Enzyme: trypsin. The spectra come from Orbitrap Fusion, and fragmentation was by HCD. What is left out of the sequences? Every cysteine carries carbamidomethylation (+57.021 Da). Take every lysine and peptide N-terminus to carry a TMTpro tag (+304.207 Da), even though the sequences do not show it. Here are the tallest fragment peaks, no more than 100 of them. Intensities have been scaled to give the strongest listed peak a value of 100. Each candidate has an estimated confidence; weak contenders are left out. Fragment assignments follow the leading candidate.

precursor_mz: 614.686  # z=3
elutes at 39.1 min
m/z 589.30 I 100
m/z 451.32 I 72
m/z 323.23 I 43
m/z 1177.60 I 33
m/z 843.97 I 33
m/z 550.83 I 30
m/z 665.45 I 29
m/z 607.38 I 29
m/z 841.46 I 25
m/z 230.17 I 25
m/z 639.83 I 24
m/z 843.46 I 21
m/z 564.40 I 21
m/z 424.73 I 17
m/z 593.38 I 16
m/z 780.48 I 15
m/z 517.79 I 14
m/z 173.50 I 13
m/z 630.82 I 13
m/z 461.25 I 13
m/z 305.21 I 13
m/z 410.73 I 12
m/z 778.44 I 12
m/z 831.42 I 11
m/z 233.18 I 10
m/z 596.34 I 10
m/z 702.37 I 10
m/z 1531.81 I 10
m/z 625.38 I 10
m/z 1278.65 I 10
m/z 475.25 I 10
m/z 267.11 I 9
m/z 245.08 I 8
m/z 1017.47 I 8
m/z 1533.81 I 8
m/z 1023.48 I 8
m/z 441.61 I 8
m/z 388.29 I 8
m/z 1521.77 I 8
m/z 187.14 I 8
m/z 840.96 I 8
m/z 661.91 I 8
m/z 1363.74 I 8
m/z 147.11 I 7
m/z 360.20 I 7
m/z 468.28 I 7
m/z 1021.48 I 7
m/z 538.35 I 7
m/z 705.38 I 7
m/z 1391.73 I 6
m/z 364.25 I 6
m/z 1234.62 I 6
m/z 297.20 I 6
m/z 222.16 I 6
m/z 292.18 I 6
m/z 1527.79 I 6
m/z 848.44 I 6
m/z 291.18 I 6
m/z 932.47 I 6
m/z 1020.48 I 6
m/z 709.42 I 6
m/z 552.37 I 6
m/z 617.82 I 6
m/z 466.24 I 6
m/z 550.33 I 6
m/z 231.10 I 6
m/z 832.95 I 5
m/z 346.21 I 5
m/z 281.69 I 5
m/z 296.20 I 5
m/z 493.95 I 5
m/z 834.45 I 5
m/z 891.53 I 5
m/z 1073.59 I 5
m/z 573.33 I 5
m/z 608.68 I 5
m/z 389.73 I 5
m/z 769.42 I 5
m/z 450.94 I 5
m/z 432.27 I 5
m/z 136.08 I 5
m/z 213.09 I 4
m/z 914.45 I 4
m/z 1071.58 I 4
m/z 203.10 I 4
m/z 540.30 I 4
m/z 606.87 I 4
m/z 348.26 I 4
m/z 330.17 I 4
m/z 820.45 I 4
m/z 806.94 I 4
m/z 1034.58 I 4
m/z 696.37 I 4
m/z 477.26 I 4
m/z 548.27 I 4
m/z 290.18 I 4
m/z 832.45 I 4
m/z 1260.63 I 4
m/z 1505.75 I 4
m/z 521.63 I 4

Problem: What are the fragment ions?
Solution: 451.32 -> y1 +K | 564.40 -> y2 +I | 665.45 -> y3 +T | 780.48 -> y4 +D | 461.25 -> y9(3+) | 360.20 -> b3(2+) +REE | 848.44 -> b4 +E | 424.73 -> b4(2+) | 475.25 -> b5(2+) +T | 1177.60 -> b7 +LD | 589.30 -> b7(2+) | 1278.65 -> b8 +T | 639.83 -> b8(2+) | 1391.73 -> b9 +I | 696.37 -> b9(2+) | 1363.74 -> y9-18 | 573.33 -> b2-17 | 702.37 -> b3-17 | 831.42 -> b4-17 | 932.47 -> b5-17 | 466.24 -> b5-18(2+) | 1260.63 -> b8-18 | 630.82 -> b8-18(2+) | 820.45 -> a4 | 608.68 -> prec-18(3+) | 330.17 -> int(TLD) | 305.21 -> tag ion

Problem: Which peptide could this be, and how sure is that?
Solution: REEETLDTIK
Reliability: 0.99
Could also be: none found